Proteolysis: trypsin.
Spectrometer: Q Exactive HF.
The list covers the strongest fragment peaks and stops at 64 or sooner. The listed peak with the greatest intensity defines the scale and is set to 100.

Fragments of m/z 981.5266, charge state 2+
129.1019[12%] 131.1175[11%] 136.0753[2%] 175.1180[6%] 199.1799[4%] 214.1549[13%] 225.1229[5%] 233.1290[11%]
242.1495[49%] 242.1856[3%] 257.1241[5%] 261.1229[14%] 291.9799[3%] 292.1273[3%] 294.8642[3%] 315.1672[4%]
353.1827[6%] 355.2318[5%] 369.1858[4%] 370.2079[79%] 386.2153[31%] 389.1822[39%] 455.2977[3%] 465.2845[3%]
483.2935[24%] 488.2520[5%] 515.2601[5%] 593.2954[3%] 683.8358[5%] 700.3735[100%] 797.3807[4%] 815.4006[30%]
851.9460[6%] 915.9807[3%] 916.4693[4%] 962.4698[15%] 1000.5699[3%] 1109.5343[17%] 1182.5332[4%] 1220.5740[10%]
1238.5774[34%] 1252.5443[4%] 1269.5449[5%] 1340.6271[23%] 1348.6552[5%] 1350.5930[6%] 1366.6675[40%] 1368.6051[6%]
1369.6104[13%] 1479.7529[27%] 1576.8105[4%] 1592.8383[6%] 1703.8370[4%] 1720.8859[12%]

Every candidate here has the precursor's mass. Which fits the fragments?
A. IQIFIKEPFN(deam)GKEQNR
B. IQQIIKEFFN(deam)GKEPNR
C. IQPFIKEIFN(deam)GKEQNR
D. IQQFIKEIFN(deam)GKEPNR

(B)

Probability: 0.99
Interpreted peaks:
m/z 175.1180: y1 +R
m/z 386.2153: y3 +PN
m/z 515.2601: y4 +E
m/z 700.3735: y6 +GK
m/z 815.4006: y7 +N(deam)
m/z 962.4698: y8 +F
m/z 1109.5343: y9 +F
m/z 1238.5774: y10 +E
m/z 1366.6675: y11 +K
m/z 683.8358: y11(2+)
m/z 1479.7529: y12 +I
m/z 1592.8383: y13 +I
m/z 1720.8859: y14 +Q
m/z 242.1495: b2 +IQ
m/z 370.2079: b3 +Q
m/z 483.2935: b4 +I
m/z 1000.5699: b8
m/z 1576.8105: b13
m/z 369.1858: y3-NH3
m/z 797.3807: y7-H2O
m/z 1220.5740: y10-H2O
m/z 1348.6552: y11-H2O
m/z 851.9460: y14-H2O(2+)
m/z 915.9807: y15-H2O(2+)
m/z 916.4693: y15-NH3(2+)
m/z 225.1229: b2-NH3
m/z 353.1827: b3-NH3
m/z 465.2845: b4-H2O
m/z 214.1549: a2
m/z 455.2977: a4
m/z 242.1856: internal IK
m/z 257.1241: internal QQ
m/z 315.1672: internal GKE
m/z 355.2318: internal QII